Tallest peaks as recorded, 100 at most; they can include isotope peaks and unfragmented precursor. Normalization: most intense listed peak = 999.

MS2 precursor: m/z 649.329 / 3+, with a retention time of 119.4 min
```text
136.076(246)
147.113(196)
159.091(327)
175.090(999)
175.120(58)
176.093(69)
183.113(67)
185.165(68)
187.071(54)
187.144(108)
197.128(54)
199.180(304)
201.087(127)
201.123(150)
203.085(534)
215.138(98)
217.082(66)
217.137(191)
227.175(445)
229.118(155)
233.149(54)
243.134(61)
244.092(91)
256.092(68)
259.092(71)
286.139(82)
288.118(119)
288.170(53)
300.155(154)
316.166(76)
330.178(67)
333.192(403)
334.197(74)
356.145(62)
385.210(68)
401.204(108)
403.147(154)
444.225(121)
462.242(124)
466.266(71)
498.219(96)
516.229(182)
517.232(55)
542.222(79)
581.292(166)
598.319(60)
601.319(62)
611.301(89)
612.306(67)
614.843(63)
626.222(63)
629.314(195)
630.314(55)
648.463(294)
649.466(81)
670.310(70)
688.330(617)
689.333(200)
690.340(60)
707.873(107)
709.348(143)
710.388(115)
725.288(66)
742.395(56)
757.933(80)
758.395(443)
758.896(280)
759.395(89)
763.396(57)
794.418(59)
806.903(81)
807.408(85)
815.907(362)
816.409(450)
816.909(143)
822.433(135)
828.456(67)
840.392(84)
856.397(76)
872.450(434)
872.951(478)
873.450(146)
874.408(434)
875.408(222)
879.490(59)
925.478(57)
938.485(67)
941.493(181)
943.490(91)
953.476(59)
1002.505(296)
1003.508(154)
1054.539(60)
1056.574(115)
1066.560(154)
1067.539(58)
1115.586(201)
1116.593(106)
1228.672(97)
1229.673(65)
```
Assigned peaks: y_1+ +K (147.11), y_2+ +W (333.19), y_5+ +PEE (688.33), y_6+ +W (874.41), y_7+ +K (1002.51), y_8+ +L (1115.59), y_9+ +L (1228.67), y_9++ (614.84), y_11++ +GE (707.87), y_12++ +T (758.40), y_13++ +D (815.91), y_14++ +I (872.45), b_2+ +AM (203.09), b_3+ +I (316.17), y_3-H2O+ (444.23), y_6-H2O+ (856.40), y_13-H2O++ (806.90), a_2+ (175.09), internal GE (187.07), internal LL-CO (199.18), internal ID-CO (201.12), internal EL-CO (215.14), internal DT (217.08), internal LL (227.18), internal ID (229.12), internal EL (243.13), internal EE (259.09), internal TGE (288.12), internal GEL (300.16), internal PEE (356.15), internal TGEL (401.20), internal DTGE (403.15), internal WPEE (542.22), W immonium (159.09), a_2+ iso1 (176.09), y_2+ iso1 (334.20), y_5+ iso1 (689.33), y_5+ iso2 (690.34), y_12++ iso1 (758.90), y_12++ iso2 (759.40), y_13-H2O++ iso1 (807.41), y_13++ iso1 (816.41), y_13++ iso2 (816.91), y_14++ iso1 (872.95), y_14++ iso2 (873.45), y_6+ iso1 (875.41), y_7+ iso1 (1003.51), y_8+ iso1 (1116.59), y_9+ iso1 (1229.67)
Peptide matches:
- AMIDTGELLKWPEEWK (prob. 99%)
Modifications: none | Calculated mass: 1944.9655 Da | Cleavages seen: 11 of 15 | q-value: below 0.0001 | Neutral mass: 1944.965 Da

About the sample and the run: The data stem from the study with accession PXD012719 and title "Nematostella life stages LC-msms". Sample organism: Nematostella vectensis. Protease: trypsin. Instrument and fragmentation method: Q Exactive, HCD.